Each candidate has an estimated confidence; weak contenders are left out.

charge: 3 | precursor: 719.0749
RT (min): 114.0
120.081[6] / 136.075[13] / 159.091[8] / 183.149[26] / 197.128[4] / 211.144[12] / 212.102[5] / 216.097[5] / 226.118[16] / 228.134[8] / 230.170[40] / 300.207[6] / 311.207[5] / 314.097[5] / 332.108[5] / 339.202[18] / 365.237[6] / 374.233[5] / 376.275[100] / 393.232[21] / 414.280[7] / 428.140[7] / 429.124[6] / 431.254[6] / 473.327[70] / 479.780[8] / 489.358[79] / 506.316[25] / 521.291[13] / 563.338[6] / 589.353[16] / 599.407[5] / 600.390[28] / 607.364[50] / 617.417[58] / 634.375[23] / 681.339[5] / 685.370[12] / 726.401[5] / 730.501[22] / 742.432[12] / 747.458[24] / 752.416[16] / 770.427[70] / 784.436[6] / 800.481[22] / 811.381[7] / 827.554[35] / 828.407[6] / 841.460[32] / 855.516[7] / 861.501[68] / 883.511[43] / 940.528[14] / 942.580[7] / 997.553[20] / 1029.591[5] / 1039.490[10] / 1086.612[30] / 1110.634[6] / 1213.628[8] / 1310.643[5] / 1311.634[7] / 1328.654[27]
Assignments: y1 376.275 | y2 489.358 | y3 617.417 | y4 730.501 | y5 827.554 | y5 2+ 414.280 | y6 942.580 | b1 393.232 | b2 506.316 | b3 607.364 | b4 770.427 | b5 883.511 | b6 997.553 | b8 1213.628 | b9 1328.654 | y3-H2O 599.407 | y3-NH3 600.390 | b3-H2O 589.353 | b4-H2O 752.416 | b9-H2O 1310.643 | b9-NH3 1311.634 | a1 365.237 | a4 742.432 | a5 855.516 | int(PL-CO) 183.149 | int(PL) 211.144 | int(NT) 216.097 | int(LN) 228.134 | int(TDD-H2O) 314.097 | int(TDD) 332.108 | int(PLQ) 339.202 | Y immonium 136.075 | whole tag 230.170
Top hit: (+229.16)-YLTYLNTDDPLQIK(+229.16)
Probability correct: 0.99
Monoisotopic mass: 2154.1978 Da; Precursor error: +2.3 ppm; Matched intensity: 64%; Backbone bonds with an ion: 12 of 13; Species: Drosophila melanogaster; Observed mass: 2154.203 Da; Order not shown by the fragments: T7-D8
Probably co-isolated: (+229.16)-YQILNPAGIVGVDDPK(+229.16) (3+), giving y2 473.327 | b2 521.291 | b3 634.375 | b4 747.458 | b5 861.501 | b7 1029.591 | b8 1086.612

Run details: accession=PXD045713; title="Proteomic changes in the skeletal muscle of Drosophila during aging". Origin (species): Drosophila melanogaster. Conditions of this sample: run type: fraction series; strain: w1118; material: thorax (skeletal muscle), male; mixed conditions: age 1 week and 8 weeks; fraction: 2. For digestion, trypsin was used. The measurements used Orbitrap Fusion as the mass spectrometer and HCD for fragmentation.